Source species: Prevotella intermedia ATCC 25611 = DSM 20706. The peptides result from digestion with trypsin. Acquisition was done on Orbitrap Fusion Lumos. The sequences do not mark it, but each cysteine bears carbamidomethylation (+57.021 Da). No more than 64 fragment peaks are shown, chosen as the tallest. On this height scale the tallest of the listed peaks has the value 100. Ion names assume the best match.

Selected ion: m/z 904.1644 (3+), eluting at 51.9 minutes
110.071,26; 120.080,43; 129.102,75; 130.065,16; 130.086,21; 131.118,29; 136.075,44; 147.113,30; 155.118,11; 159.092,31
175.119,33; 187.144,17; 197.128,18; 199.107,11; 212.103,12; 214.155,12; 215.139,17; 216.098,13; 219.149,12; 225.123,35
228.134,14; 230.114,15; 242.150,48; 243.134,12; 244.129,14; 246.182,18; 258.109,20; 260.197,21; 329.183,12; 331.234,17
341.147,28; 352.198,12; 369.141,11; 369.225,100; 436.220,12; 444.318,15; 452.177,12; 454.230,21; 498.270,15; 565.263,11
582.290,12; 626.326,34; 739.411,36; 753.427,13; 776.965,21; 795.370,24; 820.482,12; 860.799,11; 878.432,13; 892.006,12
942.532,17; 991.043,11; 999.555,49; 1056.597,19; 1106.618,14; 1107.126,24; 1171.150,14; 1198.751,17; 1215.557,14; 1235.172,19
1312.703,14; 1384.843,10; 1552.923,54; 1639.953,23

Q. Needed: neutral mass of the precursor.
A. 2709.471 Da, found by subtracting 1.00728 from the m/z and multiplying the difference by 3.

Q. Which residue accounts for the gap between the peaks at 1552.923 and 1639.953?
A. The interval measures 87.030 and matches serine (S), residue mass 87.032.

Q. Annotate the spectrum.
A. 147.113 y1 | 260.197 y2 | 331.234 y3 | 444.318 y4 | 1198.751 y11 | 1384.843 y12 | 1552.923 y14 | 776.965 y14^2 | 1639.953 y15 | 820.482 y15^2 | 892.006 y16^2 | 942.532 y17^2 | 999.555 y18^2 | 1106.618 y20^2 | 1235.172 y23^2 | 242.150 b2 | 129.102 y1-H2O | 130.086 y1-NH3 | 991.043 y18-NH3^2 | 225.123 b2-NH3 | 582.290 b6-H2O | 214.155 a2 | 212.103 GAT-H2O internal | 230.114 GAT internal | 258.109 EGA internal | 329.183 TIN internal | 159.092 W immonium | 1107.126 y20^2 13C

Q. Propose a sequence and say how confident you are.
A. IQEGATINTE(+14.02)SPAWAVDRLSILALK
Confidence in the match: 90%

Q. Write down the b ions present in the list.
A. b2.

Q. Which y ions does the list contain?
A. y1, y2, y3, y4, y11, y12, y14, y15, y16, y17, y18, y20 and y23.